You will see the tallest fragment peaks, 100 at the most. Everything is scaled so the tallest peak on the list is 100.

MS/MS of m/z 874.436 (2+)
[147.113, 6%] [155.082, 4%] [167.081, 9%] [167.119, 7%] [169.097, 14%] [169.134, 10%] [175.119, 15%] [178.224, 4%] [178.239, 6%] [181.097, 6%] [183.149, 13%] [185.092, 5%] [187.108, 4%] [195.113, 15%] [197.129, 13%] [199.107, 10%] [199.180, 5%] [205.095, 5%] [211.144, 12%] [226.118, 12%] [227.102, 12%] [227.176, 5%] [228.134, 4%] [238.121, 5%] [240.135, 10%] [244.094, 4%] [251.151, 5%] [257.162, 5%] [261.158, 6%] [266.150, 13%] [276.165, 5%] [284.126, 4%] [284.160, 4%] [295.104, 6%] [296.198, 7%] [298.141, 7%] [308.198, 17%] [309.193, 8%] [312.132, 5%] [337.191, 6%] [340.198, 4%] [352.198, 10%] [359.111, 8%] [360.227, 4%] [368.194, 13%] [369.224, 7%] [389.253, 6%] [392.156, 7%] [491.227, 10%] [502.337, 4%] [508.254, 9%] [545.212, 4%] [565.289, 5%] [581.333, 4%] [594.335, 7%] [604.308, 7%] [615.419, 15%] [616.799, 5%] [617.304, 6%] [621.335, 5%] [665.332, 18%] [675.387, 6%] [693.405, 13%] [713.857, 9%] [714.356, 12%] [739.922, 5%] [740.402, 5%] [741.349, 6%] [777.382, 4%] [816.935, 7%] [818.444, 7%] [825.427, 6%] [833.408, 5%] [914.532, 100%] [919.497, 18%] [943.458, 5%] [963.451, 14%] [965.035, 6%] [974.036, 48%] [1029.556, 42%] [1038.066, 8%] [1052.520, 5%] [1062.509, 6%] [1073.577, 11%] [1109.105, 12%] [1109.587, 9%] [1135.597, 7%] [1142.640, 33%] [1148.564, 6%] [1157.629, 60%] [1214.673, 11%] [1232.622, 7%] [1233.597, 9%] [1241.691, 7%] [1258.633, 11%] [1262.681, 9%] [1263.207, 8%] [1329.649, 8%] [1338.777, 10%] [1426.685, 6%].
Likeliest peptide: GNAS(ph)PVLDPSDLILTR - 99%
Theoretical neutral mass: 1746.8553 Da | Matched intensity: 26% | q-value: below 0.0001 | Organism: Mus musculus | Measured neutral mass: 1746.857 Da | Residues the ladder does not order: G1-S4, P9-D11
Fragment matches:
175.12 → y1
276.17 → y2
389.25 → y3
502.34 → y4
615.42 → y5
914.53 → y8
1029.56 → y9
1142.64 → y10
1241.69 → y11
1338.78 → y12
739.92 → y14-H3PO4²⁺
312.13 → b4-H3PO4
508.25 → b6-H3PO4
621.34 → b7-H3PO4
833.41 → b9-H3PO4
1148.56 → b12-H3PO4

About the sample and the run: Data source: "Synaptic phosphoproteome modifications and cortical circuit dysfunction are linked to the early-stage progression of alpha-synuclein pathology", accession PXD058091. Sample from Mus musculus. Conditions of this sample: strain: C57; material: sensorimotor cortex homogenate; treatment: monomeric alpha-synuclein (control); time: 3 months post-injection; extract: phosphopeptide enrichment (PolyMAC). Protease: trypsin. The peptide ions were fragmented by HCD; the mass spectrometer was Orbitrap Fusion Lumos.